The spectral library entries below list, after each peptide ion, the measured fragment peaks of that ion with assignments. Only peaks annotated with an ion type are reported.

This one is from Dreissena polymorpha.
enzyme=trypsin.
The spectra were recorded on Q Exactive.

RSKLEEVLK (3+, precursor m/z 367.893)
84.045	98 Imm-E-H2O
84.081	789 Imm-K-NH3
86.097	1000 Imm-L/I
102.055	146 Imm-E
129.102	717 y1-H2O
130.086	439 y1-NH3
147.113	382 y1
234.159	117 b4-H2O^2
243.164	93 b4^2
244.143	68 b2
260.197	142 y2
421.739	94 b7^2
473.283	177 y8^2
596.350	55 b5-H2O
617.352	69 y5
743.404	136 b6
842.477	66 b7
Estimated probability: 99%

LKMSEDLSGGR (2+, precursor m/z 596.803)
84.045	58 Imm-E-H2O
84.081	373 Imm-K-NH3
86.097	421 Imm-L/I
104.053	47 Imm-M
158.092	37 y1-NH3
175.119	74 y1
225.160	51 b2-NH3
242.186	188 b2
373.226	126 b3
376.193	82 y4
489.277	252 y5
540.262	196 y10^2
604.301	155 y6
733.345	95 y7
820.378	548 y8
933.413	46 y9-H2O
951.419	1000 y9
Estimated probability: 99%

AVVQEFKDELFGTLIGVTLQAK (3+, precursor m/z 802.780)
171.113	322 b2
187.145	82 int. TL-CO
201.124	104 y2-NH3
215.139	115 int. TL
218.150	121 y2
228.134	241 int. VQ
240.134	86 int. GVT-H2O
242.151	110 int. LQ
258.145	124 int. GVT
270.181	141 b3
328.198	128 y3-H2O
329.182	169 y3-NH3
346.210	148 y3
357.176	46 int. VQE
371.231	104 int. IGVT
459.292	183 y4
527.283	99 b5
560.340	250 y5
659.411	143 y6
674.347	83 b6
716.431	1000 y7
829.513	558 y8
942.597	138 y9
1046.514	276 b9
1100.672	142 y11
1159.604	385 b10
1306.665	45 b11
1446.730	95 b13-H2O
Estimated probability: 99%

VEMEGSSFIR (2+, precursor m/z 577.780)
84.045	132 Imm-E-H2O
86.097	722 Imm-L/I
102.055	210 Imm-E
104.053	275 Imm-M
120.081	182 Imm-F
175.119	515 y1
201.123	989 a2
229.118	913 b2
233.096	213 int. EM-CO
261.090	143 int. EM
288.202	106 y2
522.304	122 y4
609.332	84 y5
666.357	783 y6
777.382	123 y7-H2O
795.400	530 y7
926.441	1000 y8
Estimated probability: 99%